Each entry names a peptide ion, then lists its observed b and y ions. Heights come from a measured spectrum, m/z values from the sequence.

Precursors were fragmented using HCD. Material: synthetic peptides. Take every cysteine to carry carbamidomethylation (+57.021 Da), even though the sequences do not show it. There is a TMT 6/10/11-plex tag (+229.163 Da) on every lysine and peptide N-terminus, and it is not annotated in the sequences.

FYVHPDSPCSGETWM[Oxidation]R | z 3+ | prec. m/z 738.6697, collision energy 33
175.12;10 "y_1"
377.24;6 "b_1"
388.72;27 "b_4^2"
494.76;51 "b_6^2"
521.71;2 "y_8^2"
538.27;19 "b_7^2"
540.30;37 "b_2"
570.23;18 "y_9^2"
586.80;4 "b_8^2"
609.28;6 "y_4"
613.75;5 "y_10^2"
639.37;100 "b_3"
666.82;6 "b_9^2"
719.79;19 "y_12^2"
776.43;72 "b_4"
795.35;8 "y_6"
803.36;6 "b_12^2"
853.89;4 "b_13^2"
882.38;9 "y_7"
988.51;4 "b_6"
1042.41;6 "y_8"
1139.46;14 "y_9"
1226.49;7 "y_10"
1341.52;3 "y_11"
1438.57;3 "y_12"

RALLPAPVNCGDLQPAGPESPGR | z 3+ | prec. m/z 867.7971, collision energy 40
175.12;11 "y_1"
229.16;2 "b_2^2"
285.70;3 "b_3^2"
321.66;3 "y_6^2"
329.19;15 "y_3"
342.24;10 "b_4^2"
386.27;5 "b_1"
390.77;13 "b_5^2"
416.23;23 "y_4"
426.29;22 "b_6^2"
434.22;3 "y_9^2"
457.31;3 "b_2"
474.81;16 "b_7^2"
524.35;9 "b_8^2"
545.27;3 "y_5"
570.39;9 "b_3"
581.37;11 "b_9^2"
642.32;9 "y_6"
683.48;24 "b_4"
689.89;3 "b_11^2"
699.34;22 "y_7"
747.41;42 "b_12^2"
770.38;18 "y_8"
780.53;3 "b_5"
803.95;4 "b_13^2"
851.57;29 "b_6"
867.43;100 "y_9"
867.98;10 "b_14^2"
995.49;5 "y_10"
1047.69;4 "b_8"
1108.57;16 "y_11"
1161.73;8 "b_9"
1223.60;3 "y_12"
1493.81;13 "b_12"
1554.70;4 "y_15"

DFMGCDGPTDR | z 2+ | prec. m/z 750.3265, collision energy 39
175.12;57 "y_1"
290.15;3 "y_2"
345.20;38 "b_1"
391.19;1 "y_3"
488.25;5 "y_4"
492.27;20 "b_2"
545.27;100 "y_5"
623.31;14 "b_3"
660.29;3 "y_6"
680.33;9 "b_4"
840.36;7 "b_5"
877.35;5 "y_8"
955.39;31 "b_6"
1008.39;4 "y_9"
1012.41;10 "b_7"
1155.46;9 "y_10"
1325.53;2 "b_10"